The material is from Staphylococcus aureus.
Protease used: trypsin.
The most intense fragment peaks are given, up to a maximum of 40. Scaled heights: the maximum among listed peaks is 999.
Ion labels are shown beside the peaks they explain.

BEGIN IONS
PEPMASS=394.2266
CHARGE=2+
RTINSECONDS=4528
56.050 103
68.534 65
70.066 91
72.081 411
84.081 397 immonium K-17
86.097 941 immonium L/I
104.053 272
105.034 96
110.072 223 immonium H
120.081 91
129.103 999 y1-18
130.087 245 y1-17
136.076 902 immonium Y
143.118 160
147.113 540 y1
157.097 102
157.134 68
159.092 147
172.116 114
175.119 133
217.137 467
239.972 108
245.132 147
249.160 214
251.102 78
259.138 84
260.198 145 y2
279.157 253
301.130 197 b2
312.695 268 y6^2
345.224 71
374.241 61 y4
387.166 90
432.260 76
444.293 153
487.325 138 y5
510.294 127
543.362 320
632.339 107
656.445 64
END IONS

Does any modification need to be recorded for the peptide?
No modifications to list.

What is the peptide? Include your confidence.
- YHLGGIK, 0.99
Apparently also in the isolation window: MLVVAVR (2+, m/z 394.25): y1 at 175.119, b2 at 245.132, y3 at 345.224, y4 at 444.293, y5 at 543.362, y6 at 656.445